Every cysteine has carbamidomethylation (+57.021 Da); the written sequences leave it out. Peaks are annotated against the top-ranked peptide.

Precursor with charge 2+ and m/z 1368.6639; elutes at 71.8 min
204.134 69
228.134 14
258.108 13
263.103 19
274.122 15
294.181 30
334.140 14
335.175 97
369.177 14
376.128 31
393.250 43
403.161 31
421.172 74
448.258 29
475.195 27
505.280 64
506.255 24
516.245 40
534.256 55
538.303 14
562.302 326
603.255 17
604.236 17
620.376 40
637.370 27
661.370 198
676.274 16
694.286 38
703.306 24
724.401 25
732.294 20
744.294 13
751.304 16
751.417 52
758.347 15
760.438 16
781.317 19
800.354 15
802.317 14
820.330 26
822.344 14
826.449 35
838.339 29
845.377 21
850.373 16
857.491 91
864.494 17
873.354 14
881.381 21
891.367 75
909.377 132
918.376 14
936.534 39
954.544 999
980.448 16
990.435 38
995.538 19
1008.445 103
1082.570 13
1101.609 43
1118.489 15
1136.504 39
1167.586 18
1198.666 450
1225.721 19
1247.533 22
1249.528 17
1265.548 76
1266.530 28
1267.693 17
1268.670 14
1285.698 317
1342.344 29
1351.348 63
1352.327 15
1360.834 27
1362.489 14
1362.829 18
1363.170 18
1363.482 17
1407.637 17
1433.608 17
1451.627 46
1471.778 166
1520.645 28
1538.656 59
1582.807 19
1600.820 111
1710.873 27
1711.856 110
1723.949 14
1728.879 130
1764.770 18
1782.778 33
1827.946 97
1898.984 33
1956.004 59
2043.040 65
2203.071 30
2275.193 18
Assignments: y2 +GK 204.134; y3 +M 335.175; y4 +L 448.258; y5 +G 505.280; y6 +G 562.302; y7 +V 661.370; y8 +V 760.438; y9 +P 857.491; y10 +P 954.544; y11 +F 1101.609; y12 +P 1198.666; y13 +S 1285.698; y14 +W 1471.778; y15 +E 1600.820; y16 +Q 1728.879; y17 +V 1827.946; y18 +A 1898.984; y19 +G 1956.004; y20 +S 2043.040; y21 +C 2203.071; b4 421.172; b5 +L 534.256; b6 +C 694.286; b7 +S 781.317; b8 +G 838.339; b9 +A 909.377; b10 +V 1008.445; b11 +Q 1136.504; b12 +E 1265.548; b13 +W 1451.627; b14 +S 1538.656; b16 +PF 1782.778; y13-H2O 1267.693; y13-NH3 1268.670; y15-H2O 1582.807; y16-H2O 1710.873; y16-NH3 1711.856; b4-H2O 403.161; b5-H2O 516.245; b6-H2O 676.274; b8-H2O 820.330; b9-H2O 891.367; b10-H2O 990.435; b11-H2O 1118.489; b12-H2O 1247.533; b13-H2O 1433.608; b14-H2O 1520.645; b16-H2O 1764.770; a9 881.381; a10 980.448; VQ internal 228.134; QE internal 258.108; FD internal 263.103; LC internal 274.122; PPV internal 294.181; AFD internal 334.140; CSGA internal 376.128; PPVV internal 393.250; PFPPV internal 538.303; PFPPVV internal 637.370
Top hit: SAFDLCSGAVQEWSPFPPVVGGLMGK [secure]
Modifications: only the fixed ones | Chemical formula: C124H186N30O36S2 | Precursor error: +1.6 ppm | Bond coverage: 21 of 25 | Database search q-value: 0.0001 | Protein match: Ferredoxin component (slr1205, P73355) | Protein positions: 114-139

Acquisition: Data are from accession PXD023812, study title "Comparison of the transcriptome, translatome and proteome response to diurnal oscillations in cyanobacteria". Organism(s): Synechocystis sp. PCC 6803 substr. GT-I. Sample details: strain: PCC 6803 substrain GT-I; material: cells; medium: BG-11; setting: turbidostat photobioreactor, artificial day-night light regime, 7% CO2. Peptides were produced with trypsin as the protease. Fragmentation by HCD; spectra measured on Q Exactive HF.